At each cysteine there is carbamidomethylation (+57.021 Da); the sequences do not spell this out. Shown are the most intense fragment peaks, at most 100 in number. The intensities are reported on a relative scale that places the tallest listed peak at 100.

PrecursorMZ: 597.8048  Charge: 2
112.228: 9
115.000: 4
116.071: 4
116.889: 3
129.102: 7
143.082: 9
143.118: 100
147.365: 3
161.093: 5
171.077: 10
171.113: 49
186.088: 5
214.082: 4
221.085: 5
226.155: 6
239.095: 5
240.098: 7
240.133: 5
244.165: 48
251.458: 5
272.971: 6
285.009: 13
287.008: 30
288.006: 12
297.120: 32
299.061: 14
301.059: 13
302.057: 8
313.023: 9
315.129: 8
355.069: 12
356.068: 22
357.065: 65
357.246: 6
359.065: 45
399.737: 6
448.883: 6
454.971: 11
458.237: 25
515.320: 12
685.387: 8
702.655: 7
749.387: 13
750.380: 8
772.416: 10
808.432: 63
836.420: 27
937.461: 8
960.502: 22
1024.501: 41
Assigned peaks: 143.118 is a2, 171.113 is b2, 244.165 is y2, 1024.501 is y10, 836.420 is y8, 960.502 is y10-CH4SO, 749.387 is y7, 515.320 is y5, 772.416 is y8-CH4SO, 685.387 is y7-CH4SO, 937.461 is y9, 129.102 is y1-H2O, 226.155 is y2-H2O, 357.246 is y3, 240.133 is b3-H2O
Shortlist:
#1 AVSTSSM(ox)GTLPK (confidence 99%)
Modifications: oxidation on M7; Chemical formula: C49H87N13O19S; Calculated monoisotopic mass: 1193.5962 Da; Mass error: -1.0 ppm; Neutral mass: 1193.595 Da

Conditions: Sample from Homo sapiens. Proteins were cut into peptides with trypsin. Fragmentation was done with HCD.